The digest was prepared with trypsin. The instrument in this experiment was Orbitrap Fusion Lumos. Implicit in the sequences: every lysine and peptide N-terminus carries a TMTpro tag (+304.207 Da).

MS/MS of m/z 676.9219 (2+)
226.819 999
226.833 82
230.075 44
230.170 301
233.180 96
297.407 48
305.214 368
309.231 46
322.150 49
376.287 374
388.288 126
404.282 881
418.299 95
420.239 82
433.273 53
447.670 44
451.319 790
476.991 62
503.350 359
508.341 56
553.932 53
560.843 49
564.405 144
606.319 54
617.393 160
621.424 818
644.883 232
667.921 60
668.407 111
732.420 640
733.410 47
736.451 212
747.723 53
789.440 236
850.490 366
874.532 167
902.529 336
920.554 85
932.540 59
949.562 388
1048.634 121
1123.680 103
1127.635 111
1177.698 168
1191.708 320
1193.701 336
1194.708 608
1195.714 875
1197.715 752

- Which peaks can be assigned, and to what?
  404.282 -> b1; 621.424 -> y3; 451.319 -> y1; 732.420 -> b4; 949.562 -> y6; 376.287 -> a1; 305.214 -> tag ion; 850.490 -> y5; 503.350 -> b2; 902.529 -> b6; 789.440 -> b5; 736.451 -> y4; 874.532 -> a6; 617.393 -> b3; 564.405 -> y2; 668.407 -> p-NH3 2+; 667.921 -> p-H2O 2+; 932.540 -> y6-NH3; 230.075 -> internal ND

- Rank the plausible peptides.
  #1 VVNDGIK | very high